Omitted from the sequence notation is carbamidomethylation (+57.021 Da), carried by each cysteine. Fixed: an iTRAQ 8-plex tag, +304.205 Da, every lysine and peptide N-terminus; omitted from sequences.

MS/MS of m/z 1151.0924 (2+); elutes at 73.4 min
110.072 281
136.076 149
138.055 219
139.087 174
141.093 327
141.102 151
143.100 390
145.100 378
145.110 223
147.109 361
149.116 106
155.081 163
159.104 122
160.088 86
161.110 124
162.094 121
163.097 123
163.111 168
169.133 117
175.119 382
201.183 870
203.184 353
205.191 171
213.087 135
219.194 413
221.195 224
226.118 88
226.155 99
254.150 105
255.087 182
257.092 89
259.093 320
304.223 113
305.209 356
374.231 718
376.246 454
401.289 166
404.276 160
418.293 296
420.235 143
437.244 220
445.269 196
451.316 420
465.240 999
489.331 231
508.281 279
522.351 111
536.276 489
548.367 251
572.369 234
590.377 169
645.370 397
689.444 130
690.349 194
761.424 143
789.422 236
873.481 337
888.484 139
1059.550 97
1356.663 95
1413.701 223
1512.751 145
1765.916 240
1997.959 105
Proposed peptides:
- CAPGVVGPAEADIDFD[Dehydrated]IIR | 85%
Chemical formula: C95[13C]7H161N26[15N]O31S; Calculated mass: 2300.1778 Da; Explained intensity: 34%; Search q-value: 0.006; Precursor neutral mass: 2300.170 Da
Fragment ions: {"y1": 175.119, "y3": 401.289, "y5": 645.370, "y7": 873.481, "y9": 1059.550, "y12": 1356.663, "y13": 1413.701, "y14": 1512.751, "y17": 1765.916, "b1": 465.240, "b2": 536.276, "b4": 690.349, "b5": 789.422, "b6": 888.484, "a1": 437.244, "a2": 508.281, "a5": 761.424, "internal APG": 226.118, "internal PGV": 254.150, "tag ion": 305.209}

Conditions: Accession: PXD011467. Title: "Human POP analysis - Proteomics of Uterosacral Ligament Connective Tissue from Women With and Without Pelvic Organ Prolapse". The sample was sourced from Homo sapiens. The sample: material: uterosacral ligament connective tissue. For digestion, trypsin was used. MS/MS acquired on Q Exactive.